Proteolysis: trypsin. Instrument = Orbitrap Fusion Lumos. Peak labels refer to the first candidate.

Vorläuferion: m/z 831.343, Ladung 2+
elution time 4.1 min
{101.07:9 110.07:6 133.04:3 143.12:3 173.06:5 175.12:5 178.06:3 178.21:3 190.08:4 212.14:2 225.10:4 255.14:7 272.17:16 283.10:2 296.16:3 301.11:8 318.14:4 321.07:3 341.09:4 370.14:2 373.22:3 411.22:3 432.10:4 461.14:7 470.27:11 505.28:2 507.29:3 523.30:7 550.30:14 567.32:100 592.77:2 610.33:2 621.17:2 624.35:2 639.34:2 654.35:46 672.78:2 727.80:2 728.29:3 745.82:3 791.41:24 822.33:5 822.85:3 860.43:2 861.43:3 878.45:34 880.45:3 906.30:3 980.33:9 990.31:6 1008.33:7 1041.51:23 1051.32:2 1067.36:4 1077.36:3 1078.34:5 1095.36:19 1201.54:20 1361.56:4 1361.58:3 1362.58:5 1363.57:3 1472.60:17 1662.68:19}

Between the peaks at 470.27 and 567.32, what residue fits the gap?
It works out to 97.05, which fits proline (P) (residue mass 97.05).

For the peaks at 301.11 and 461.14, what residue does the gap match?
Difference 160.03, in line with cysteine (C) with carbamidomethylation (residue mass 160.03).

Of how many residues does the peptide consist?
14 residues long.

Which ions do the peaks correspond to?
m/z 175.12: y1 +R
m/z 272.17: y2 +P
m/z 373.22: y3 +T
m/z 470.27: y4 +P
m/z 567.32: y5 +P
m/z 654.35: y6 +S
m/z 791.41: y7 +H
m/z 878.45: y8 +S
m/z 1041.51: y9 +Y
m/z 1201.54: y10 +C[Carbamidomethyl]
m/z 1361.58: y11 +C[Carbamidomethyl]
m/z 173.06: b2 +GD
m/z 301.11: b3 +Q
m/z 461.14: b4 +C[Carbamidomethyl]
m/z 621.17: b5 +C[Carbamidomethyl]
m/z 1008.33: b8 +YSH
m/z 1095.36: b9 +S
m/z 255.14: y2-NH3
m/z 550.30: y5-NH3
m/z 860.43: y8-H2O
m/z 592.77: y10-NH3++
m/z 1472.60: y12-NH3
m/z 283.10: b3-H2O
m/z 990.31: b8-H2O
m/z 1077.36: b9-H2O
m/z 1078.34: b9-NH3
m/z 980.33: a8
m/z 1067.36: a9
m/z 822.33: p-H2O++
m/z 225.10: internal SH
m/z 296.16: internal PPT
m/z 321.07: internal C[Carbamidomethyl]C[Carbamidomethyl]
m/z 101.07: imm(Q)
m/z 110.07: imm(H)
m/z 133.04: imm(C(cam))
m/z 1362.58: y11 iso1

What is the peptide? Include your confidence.
GDQC[Carbamidomethyl]C[Carbamidomethyl]YSHSPPTPR
Estimated probability: 0.99
Not ruled out: none close

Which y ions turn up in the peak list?
y1, y2, y3, y4, y5, y6, y7, y8, y9, y10 and y11.

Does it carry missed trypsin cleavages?
None were missed.

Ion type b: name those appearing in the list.
b2, b3, b4, b5, b8 and b9.